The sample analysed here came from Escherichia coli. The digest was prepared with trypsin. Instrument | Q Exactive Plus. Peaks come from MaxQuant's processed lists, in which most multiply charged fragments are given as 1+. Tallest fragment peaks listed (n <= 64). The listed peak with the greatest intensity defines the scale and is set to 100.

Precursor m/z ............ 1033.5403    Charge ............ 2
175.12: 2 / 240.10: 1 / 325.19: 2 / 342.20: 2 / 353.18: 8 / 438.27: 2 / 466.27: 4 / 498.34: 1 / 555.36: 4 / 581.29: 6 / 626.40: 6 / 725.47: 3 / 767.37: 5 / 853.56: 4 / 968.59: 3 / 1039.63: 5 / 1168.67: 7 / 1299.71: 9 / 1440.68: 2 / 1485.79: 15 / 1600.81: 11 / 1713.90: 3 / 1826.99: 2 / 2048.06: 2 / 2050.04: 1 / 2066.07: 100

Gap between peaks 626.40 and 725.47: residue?
The observed gap, 99.07, agrees with the residue mass of valine (V), 99.07.

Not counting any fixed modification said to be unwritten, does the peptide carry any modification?
Yes, the peptide is modified: cyclisation to pyroglutamate on the N-terminus.

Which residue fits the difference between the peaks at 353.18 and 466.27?
Gap of 113.09 observed, consistent with residue mass 113.08 for leucine or isoleucine (L/I).

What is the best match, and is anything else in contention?
(-17.03)-QQLIDWMEADKVAGPLLR, 99%

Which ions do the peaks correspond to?
y1 = 175.12; b2 = 240.10; a3 = 325.19; internal LID = 342.20; b3 = 353.18; a4 = 438.27; b4 = 466.27; y4 = 498.34; y5 = 555.36; b5 = 581.29; y6 = 626.40; y7 = 725.47; b6 = 767.37; y8 = 853.56; y9 = 968.59; y10 = 1039.63; y11 = 1168.67; y12 = 1299.71; b12 = 1440.68; y13 = 1485.79; y14 = 1600.81; y15 = 1713.90; y16 = 1826.99; p = 2066.07

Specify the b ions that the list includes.
b2, b3, b4, b5, b6 and b12.

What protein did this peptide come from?
Beta-lactamase (blaTEM-1, Q4AE67), residues 203 to 220.

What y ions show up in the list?
y1, y4, y5, y6, y7, y8, y9, y10, y11, y12, y13, y14, y15 and y16.

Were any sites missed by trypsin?
1, C-terminal to K11.